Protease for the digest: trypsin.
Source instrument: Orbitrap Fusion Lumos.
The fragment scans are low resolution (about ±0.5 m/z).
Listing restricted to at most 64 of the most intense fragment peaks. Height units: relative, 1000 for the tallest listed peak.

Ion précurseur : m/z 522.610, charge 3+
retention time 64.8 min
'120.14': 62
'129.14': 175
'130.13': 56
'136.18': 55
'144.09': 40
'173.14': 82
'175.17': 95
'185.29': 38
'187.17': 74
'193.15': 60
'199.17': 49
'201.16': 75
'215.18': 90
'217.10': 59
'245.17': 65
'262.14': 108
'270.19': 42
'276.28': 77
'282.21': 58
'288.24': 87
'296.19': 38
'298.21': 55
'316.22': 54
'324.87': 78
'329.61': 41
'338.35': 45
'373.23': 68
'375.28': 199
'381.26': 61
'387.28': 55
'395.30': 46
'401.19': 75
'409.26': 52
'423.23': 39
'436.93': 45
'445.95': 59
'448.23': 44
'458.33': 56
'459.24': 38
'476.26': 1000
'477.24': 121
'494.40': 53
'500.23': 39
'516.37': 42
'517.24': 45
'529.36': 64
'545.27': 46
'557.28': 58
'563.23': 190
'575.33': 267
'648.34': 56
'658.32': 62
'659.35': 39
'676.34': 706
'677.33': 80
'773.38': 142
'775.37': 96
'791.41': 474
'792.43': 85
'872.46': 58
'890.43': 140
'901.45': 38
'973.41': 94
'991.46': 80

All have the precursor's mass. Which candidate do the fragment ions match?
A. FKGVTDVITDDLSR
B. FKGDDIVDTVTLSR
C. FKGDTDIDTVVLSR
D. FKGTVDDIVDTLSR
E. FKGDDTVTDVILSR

B, i.e. FKGDDIVDTVTLSR. Series b and y, matched ions: 9 for A, 17 for B, 6 for C, 9 for D and 7 for E.

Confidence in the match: firm, 99%
Fragment matches: y4+ = 476.26 | y6+ or b6+ = 676.34 | y7+ = 791.41 | y5+ = 575.33 | y3+ = 375.28 | b5+ = 563.23 | y7-H2O+ = 773.38 | y8+ or b8+ = 890.43 | y4+ M+1 = 477.24 | y2+ = 262.14 | b7+ = 775.37 | y1+ = 175.17 | b9-H2O+ = 973.41 | y5++ = 288.24 | y7+ M+1 = 792.43 | b9+ = 991.46 | b2+ = 276.28 | y5-H2O+ = 557.28 | a6+ = 648.34 | y4-H2O+ = 458.33 | b4+ = 448.23